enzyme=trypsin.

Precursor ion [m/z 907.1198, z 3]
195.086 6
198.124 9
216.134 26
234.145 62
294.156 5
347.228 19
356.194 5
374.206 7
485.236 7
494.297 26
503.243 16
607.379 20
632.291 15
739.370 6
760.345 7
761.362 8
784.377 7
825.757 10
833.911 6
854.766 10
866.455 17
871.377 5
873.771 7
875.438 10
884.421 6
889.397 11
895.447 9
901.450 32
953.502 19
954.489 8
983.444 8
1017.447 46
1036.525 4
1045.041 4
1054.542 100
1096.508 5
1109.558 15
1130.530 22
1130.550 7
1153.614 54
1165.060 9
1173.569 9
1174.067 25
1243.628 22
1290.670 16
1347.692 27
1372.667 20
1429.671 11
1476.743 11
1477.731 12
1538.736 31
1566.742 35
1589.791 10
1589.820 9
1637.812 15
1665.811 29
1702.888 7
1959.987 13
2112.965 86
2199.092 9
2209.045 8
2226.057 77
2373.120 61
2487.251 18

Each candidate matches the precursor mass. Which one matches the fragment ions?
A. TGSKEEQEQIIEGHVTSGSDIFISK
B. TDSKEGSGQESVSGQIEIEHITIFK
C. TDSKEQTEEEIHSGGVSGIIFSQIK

Candidate A: TGSKEEQEQIIEGHVTSGSDIFISK. Matched b and y fragment ions: 30 for A, 0 for B and 0 for C.

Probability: 0.99
Explained peaks:
  195.086 internal-GH
  216.134 y2-H2O
  234.145 y2
  294.156 internal-GHV
  347.228 y3
  356.194 b4-H2O
  374.206 b4
  485.236 b5-H2O
  494.297 y4
  503.243 b5
  607.379 y5
  632.291 b6
  760.345 b7
  866.455 y8
  871.377 b8-H2O
  889.397 b8
  901.450 precursor-NH3+++
  953.502 y9
  1017.447 b9
  1036.525 y10-H2O
  1054.542 y10
  1130.530 b10
  1153.614 y11
  1165.060 y21-NH3++
  1173.569 y21++
  1243.628 b11
  1290.670 y12
  1347.692 y13
  1372.667 b12
  1429.671 b13
  1476.743 y14
  1538.736 a14
  1566.742 b14
  1589.820 y15
  1637.812 a15
  1665.811 b15
  1702.888 y16
  1959.987 y18
  2112.965 b20
  2199.092 y20-H2O
  2209.045 b21-NH3
  2226.057 b21
  2373.120 b22